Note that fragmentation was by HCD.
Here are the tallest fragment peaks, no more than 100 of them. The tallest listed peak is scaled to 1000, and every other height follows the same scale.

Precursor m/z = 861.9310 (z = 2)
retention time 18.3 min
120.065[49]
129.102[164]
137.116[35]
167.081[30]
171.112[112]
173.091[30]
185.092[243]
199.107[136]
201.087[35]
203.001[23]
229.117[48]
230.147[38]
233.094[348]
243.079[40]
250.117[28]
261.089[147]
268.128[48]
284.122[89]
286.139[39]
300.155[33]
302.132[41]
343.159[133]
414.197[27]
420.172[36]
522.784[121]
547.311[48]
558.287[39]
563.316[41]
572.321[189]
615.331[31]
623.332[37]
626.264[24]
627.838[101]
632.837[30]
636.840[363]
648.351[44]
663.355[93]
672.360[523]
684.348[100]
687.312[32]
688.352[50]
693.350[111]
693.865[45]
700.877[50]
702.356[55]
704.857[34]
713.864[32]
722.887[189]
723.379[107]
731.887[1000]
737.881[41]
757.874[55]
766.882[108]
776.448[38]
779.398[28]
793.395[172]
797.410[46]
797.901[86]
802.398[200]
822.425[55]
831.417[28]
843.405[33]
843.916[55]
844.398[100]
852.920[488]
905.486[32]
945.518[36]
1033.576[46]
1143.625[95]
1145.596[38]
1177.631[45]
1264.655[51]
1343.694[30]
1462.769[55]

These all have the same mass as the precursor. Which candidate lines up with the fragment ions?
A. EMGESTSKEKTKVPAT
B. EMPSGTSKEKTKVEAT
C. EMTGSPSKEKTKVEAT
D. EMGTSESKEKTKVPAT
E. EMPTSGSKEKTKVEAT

Best fit: E
b and y ions matched in the spectrum: 7 for A, 13 for B, 13 for C, 7 for D and 16 for E.

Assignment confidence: near certain
Peaks accounted for:
ion	m/z
y1+	120.065
internal PT-CO	171.112
y2-H2O+	173.091
internal PT	199.107
internal EA	201.087
internal VE	229.117
internal KT	230.147
a2+	233.094
b2-H2O+	243.079
b2+	261.089
internal PTS-H2O	268.128
internal PTS	286.139
internal VEA	300.155
y3-H2O+	302.132
internal PTSG	343.159
y5+	547.311
internal PTSGSK	558.287
y12++	632.837
y6+	648.351
b13-H2O++	693.350
b13++	702.356
y14-H2O++	722.887
y14-NH3++	723.379
y14++	731.887
b14-H2O++	757.874
b14++	766.882
y7+	776.448
b15-H2O++	793.395
y15++	797.410
b15++	802.398
prec-H2O++	852.920
y8+	905.486
y9+	1033.576
y11+	1177.631
y12+	1264.655
y14+	1462.769